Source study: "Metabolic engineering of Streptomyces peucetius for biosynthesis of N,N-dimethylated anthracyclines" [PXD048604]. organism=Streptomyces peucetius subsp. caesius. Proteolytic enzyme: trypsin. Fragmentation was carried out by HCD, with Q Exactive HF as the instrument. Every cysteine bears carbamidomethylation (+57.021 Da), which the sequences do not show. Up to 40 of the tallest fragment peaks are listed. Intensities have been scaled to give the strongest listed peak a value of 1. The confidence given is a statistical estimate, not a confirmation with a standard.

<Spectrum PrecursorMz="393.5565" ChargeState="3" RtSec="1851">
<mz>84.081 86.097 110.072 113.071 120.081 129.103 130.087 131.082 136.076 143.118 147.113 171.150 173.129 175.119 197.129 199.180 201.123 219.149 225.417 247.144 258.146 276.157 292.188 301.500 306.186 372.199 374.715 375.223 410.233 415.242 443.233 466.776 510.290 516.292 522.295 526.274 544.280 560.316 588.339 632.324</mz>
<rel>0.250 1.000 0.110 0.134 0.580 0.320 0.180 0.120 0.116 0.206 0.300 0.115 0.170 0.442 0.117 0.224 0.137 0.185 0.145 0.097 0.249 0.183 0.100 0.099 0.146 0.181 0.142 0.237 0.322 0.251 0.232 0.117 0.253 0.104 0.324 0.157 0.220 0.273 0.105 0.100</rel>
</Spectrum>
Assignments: 84.081: K-NH3 immonium; 86.097: L/I immonium; 120.081: F immonium; 129.103: y1-H2O; 130.087: y1-NH3; 147.113: y1; 219.149: FV-CO internal; 247.144: FV internal; 258.146: y2-H2O; 276.157: y2; 372.199: b4; 375.223: y3; 415.242: a5; 443.233: b5; 516.292: a6; 522.295: y4; 526.274: b6-H2O; 544.280: b6
Top hit: RGTGATLFVEK (high)
Modified residues: none; Error: +1.8 ppm; Intensity explained: 58%; Cleavages seen: 7 of 10; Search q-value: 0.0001; Source protein: Dihydroxyacetone kinase subunit DhaK (dhaK, A0ABY6I3V5); Residues: 148-158; Taxon: Streptomyces peucetius; Stretches of unproven order: R1-G4